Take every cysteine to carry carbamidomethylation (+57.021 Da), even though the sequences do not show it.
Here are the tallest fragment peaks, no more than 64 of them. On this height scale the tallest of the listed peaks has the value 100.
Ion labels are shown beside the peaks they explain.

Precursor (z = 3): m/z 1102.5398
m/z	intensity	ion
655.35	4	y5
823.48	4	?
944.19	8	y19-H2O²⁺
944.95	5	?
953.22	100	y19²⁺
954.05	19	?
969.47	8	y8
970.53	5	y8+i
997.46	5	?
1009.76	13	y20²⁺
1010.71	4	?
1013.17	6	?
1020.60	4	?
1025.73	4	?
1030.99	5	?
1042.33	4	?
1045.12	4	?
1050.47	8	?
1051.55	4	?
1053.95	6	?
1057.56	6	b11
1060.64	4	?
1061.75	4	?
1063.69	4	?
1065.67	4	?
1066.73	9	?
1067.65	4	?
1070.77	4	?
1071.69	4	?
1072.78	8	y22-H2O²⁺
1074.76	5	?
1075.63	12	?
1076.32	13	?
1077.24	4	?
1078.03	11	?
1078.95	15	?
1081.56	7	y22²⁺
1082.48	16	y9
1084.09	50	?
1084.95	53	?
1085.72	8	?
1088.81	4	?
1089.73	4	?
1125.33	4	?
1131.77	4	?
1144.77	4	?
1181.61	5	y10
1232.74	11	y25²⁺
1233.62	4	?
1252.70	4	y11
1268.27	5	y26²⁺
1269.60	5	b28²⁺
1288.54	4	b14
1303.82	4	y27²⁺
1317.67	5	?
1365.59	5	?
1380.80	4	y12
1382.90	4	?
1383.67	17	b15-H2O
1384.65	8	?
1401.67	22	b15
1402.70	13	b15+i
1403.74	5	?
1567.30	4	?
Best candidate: ELAADAEAASQSGSLPGGGGAQQAVLNSLFDAFR
Posterior probability: 90%
Also possible: none
Error: +0.5 ppm
Share of listed intensity explained: 44%
Species: Chlamydomonas reinhardtii
Measured neutral mass: 3304.598 Da
Stretches of unproven order: E1-E7, S10-Q11, G13-S14, P16-Q22, N27-S28, F30-R34

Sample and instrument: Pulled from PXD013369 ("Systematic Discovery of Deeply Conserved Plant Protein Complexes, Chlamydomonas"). Sample organism: Chlamydomonas reinhardtii. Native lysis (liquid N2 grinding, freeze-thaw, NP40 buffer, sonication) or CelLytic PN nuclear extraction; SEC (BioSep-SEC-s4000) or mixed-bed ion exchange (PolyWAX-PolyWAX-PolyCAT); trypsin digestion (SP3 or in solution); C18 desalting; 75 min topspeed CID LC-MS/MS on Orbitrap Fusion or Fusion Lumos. Cleaved with trypsin. Fragment m/z values are accurate only to about 0.5.